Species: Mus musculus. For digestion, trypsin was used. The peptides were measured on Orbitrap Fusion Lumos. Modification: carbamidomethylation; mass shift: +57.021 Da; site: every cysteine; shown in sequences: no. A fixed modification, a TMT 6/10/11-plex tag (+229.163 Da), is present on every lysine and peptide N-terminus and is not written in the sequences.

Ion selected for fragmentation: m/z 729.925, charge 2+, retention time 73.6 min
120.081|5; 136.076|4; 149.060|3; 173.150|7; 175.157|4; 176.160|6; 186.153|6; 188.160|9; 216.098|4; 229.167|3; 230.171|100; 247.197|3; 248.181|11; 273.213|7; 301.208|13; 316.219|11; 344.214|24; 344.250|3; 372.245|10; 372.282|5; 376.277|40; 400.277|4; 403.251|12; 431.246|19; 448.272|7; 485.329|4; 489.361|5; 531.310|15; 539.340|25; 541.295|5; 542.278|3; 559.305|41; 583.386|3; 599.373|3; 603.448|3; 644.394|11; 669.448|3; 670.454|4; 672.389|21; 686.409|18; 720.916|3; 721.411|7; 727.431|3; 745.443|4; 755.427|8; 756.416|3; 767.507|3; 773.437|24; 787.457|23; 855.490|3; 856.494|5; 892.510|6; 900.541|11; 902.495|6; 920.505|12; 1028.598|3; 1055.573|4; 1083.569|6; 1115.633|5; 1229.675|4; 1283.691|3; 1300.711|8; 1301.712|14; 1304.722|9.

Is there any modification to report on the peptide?
No, none to report.

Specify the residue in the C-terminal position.
Lysine, written K.

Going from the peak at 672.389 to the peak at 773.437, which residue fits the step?
The gap is 101.048, which matches threonine (T), residue mass 101.048.

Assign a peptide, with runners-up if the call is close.
NSQLTFYK (0.99)

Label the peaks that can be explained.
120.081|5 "immonium F"; 136.076|4 "immonium Y"; 149.060|3 "none"; 173.150|7 "none"; 175.157|4 "none"; 176.160|6 "none"; 186.153|6 "none"; 188.160|9 "none"; 216.098|4 "internal-SQ"; 229.167|3 "none"; 230.171|100 "tag ion"; 247.197|3 "none"; 248.181|11 "none"; 273.213|7 "none"; 301.208|13 "none"; 316.219|11 "a1+"; 344.214|24 "b1+"; 344.250|3 "none"; 372.245|10 "none"; 372.282|5 "none"; 376.277|40 "y1+"; 400.277|4 "none"; 403.251|12 "a2+"; 431.246|19 "b2+"; 448.272|7 "none"; 485.329|4 "none"; 489.361|5 "none"; 531.310|15 "a3+"; 539.340|25 "y2+"; 541.295|5 "b3-H2O+"; 542.278|3 "b3-NH3+"; 559.305|41 "b3+"; 583.386|3 "none"; 599.373|3 "none"; 603.448|3 "none"; 644.394|11 "a4+"; 669.448|3 "none"; 670.454|4 "none"; 672.389|21 "b4+"; 686.409|18 "y3+"; 720.916|3 "prec-H2O++"; 721.411|7 "prec-NH3++"; 727.431|3 "none"; 745.443|4 "a5+"; 755.427|8 "b5-H2O+"; 756.416|3 "b5-NH3+"; 767.507|3 "none"; 773.437|24 "b5+"; 787.457|23 "y4+"; 855.490|3 "none"; 856.494|5 "none"; 892.510|6 "a6+"; 900.541|11 "y5+"; 902.495|6 "b6-H2O+"; 920.505|12 "b6+"; 1028.598|3 "y6+"; 1055.573|4 "a7+"; 1083.569|6 "b7+"; 1115.633|5 "y7+"; 1229.675|4 "none"; 1283.691|3 "none"; 1300.711|8 "none"; 1301.712|14 "none"; 1304.722|9 "none".